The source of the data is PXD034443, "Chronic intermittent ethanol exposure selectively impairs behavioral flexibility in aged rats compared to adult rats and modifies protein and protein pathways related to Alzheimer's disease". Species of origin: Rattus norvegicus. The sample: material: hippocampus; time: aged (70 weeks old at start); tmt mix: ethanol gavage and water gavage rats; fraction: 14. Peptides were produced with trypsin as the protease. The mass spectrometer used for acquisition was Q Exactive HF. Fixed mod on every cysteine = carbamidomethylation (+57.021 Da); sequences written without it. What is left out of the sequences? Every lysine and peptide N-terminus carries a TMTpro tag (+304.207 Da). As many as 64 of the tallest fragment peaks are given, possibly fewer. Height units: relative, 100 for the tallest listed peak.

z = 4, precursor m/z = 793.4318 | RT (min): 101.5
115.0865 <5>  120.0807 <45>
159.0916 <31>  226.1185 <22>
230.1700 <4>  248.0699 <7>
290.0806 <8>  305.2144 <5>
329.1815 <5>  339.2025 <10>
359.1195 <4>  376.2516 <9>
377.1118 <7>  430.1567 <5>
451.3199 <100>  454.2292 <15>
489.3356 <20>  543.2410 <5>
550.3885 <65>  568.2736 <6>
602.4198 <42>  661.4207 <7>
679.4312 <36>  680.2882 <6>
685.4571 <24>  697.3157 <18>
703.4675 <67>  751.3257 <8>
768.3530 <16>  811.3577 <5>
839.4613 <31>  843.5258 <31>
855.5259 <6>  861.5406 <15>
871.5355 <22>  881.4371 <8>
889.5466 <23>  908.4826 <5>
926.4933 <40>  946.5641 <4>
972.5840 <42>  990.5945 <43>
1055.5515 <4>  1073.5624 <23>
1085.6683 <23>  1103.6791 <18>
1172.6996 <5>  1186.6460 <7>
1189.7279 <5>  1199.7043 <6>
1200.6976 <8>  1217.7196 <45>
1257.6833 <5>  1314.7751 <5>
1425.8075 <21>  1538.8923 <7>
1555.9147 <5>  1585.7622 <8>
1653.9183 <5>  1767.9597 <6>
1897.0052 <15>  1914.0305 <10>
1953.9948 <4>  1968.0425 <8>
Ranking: {"ALLTWTLNPQIDNEALFSCEVK": 0.99}
Formula: C131[13C]14H230N30[15N]4O42S
Error: +0.1 ppm
Bonds covered: 18 of 21
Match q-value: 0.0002
Protein: Immunoglobulin superfamily member 21 (Igsf21, M0RAS4)
Residues: 303-324
Precursor neutral mass: 3169.698 Da
Residues the ladder does not order: Q10-I11, D12-E14
Peak identities:
115.0865 <5>(none)  120.0807 <45>(imm(F))
159.0916 <31>(imm(W))  226.1185 <22>(int. PQ)
230.1700 <4>(none)  248.0699 <7>(int. SC)
290.0806 <8>(int. CE)  305.2144 <5>(intact tag)
329.1815 <5>(int. TLN)  339.2025 <10>(int. PQI)
359.1195 <4>(int. DNE)  376.2516 <9>(b1+)
377.1118 <7>(int. SCE)  430.1567 <5>(int. DNEA)
451.3199 <100>(y1+)  454.2292 <15>(int. PQID)
489.3356 <20>(b2+)  543.2410 <5>(none)
550.3885 <65>(y2+)  568.2736 <6>(int. PQIDN)
602.4198 <42>(b3+)  661.4207 <7>(y3-H2O+)
679.4312 <36>(y3+)  680.2882 <6>(none)
685.4571 <24>(b4-H2O+)  697.3157 <18>(int. PQIDNE)
703.4675 <67>(b4+)  751.3257 <8>(none)
768.3530 <16>(none)  811.3577 <5>(none)
839.4613 <31>(y4+)  843.5258 <31>(none)
855.5259 <6>(none)  861.5406 <15>(none)
871.5355 <22>(b5-H2O+)  881.4371 <8>(none)
889.5466 <23>(b5+)  908.4826 <5>(y5-H2O+)
926.4933 <40>(y5+)  946.5641 <4>(none)
972.5840 <42>(b6-H2O+)  990.5945 <43>(b6+)
1055.5515 <4>(y6-H2O+)  1073.5624 <23>(y6+)
1085.6683 <23>(b7-H2O+)  1103.6791 <18>(b7+)
1172.6996 <5>(none)  1186.6460 <7>(y7+)
1189.7279 <5>(a8+)  1199.7043 <6>(b8-H2O+)
1200.6976 <8>(b8-NH3+)  1217.7196 <45>(b8+)
1257.6833 <5>(y8+)  1314.7751 <5>(b9+)
1425.8075 <21>(b10-NH3+)  1538.8923 <7>(b11-NH3+)
1555.9147 <5>(b11+)  1585.7622 <8>(none)
1653.9183 <5>(b12-NH3+)  1767.9597 <6>(b13-NH3+)
1897.0052 <15>(b14-NH3+)  1914.0305 <10>(b14+)
1953.9948 <4>(y14+)  1968.0425 <8>(b15-NH3+)